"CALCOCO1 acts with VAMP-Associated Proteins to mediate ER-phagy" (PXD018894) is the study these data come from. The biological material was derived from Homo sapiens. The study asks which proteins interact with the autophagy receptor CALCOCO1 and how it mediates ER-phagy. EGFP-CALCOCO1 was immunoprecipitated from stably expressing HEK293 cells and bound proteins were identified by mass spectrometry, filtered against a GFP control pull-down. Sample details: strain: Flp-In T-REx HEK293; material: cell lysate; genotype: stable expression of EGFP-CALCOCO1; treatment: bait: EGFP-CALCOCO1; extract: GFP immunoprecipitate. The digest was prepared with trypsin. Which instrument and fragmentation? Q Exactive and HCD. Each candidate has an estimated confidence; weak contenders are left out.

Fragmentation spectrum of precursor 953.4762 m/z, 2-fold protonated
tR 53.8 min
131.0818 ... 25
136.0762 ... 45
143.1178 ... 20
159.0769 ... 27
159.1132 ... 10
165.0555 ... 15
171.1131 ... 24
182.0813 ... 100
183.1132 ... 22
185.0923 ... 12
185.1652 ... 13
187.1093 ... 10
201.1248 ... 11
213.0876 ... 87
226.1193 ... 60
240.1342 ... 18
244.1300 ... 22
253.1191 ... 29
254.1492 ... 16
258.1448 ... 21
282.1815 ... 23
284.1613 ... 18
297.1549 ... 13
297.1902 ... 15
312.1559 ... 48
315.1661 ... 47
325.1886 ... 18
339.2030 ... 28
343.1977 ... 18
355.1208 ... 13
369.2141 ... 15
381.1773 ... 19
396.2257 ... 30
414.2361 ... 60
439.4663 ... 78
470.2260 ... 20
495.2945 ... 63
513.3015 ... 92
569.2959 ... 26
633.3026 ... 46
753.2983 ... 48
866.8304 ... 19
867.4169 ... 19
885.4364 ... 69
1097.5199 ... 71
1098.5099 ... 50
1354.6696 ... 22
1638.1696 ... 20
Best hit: VGSVAVEDQPDVSAVLSAY (99%)
Formula: C83H132N20O31
Calculated monoisotopic mass: 1904.9367 Da
Precursor error: +0.6 ppm
Cleavages seen: 9 of 18
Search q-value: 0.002
Protein: Transcription initiation factor TFIID subunit 5 (TAF5, Q15542)
Protein positions: 187-205
Termini: one end was not made by the enzyme
Order not shown by the fragments: V1-S3, E7-Q9, P10-D11, V12-A14, V15-S17
Peak assignments: 131.0818 [int SA-CO]; 136.0762 [immonium Y]; 143.1178 [int VA-CO]; 159.0769 [int SA]; 159.1132 [int SV-CO]; 171.1131 [int VA]; 182.0813 [y(1)]; 183.1132 [int LS-H2O]; 185.0923 [int PD-CO]; 187.1093 [int SV]; 201.1248 [int LS]; 213.0876 [int PD]; 226.1193 [b(3)-H2O]; 240.1342 [int SVA-H2O]; 244.1300 [b(3)]; 253.1191 [y(2)]; 258.1448 [int SVA]; 312.1559 [int PDV]; 315.1661 [int GSVA]; 325.1886 [b(4)-H2O]; 343.1977 [b(4)]; 396.2257 [b(5)-H2O]; 414.2361 [b(5)]; 470.2260 [int PDVSA]; 495.2945 [b(6)-H2O]; 513.3015 [b(6)]; 569.2959 [int PDVSAV]; 867.4169 [b(9)-H2O]; 885.4364 [b(9)]; 1097.5199 [b(11)]; 1354.6696 [b(14)]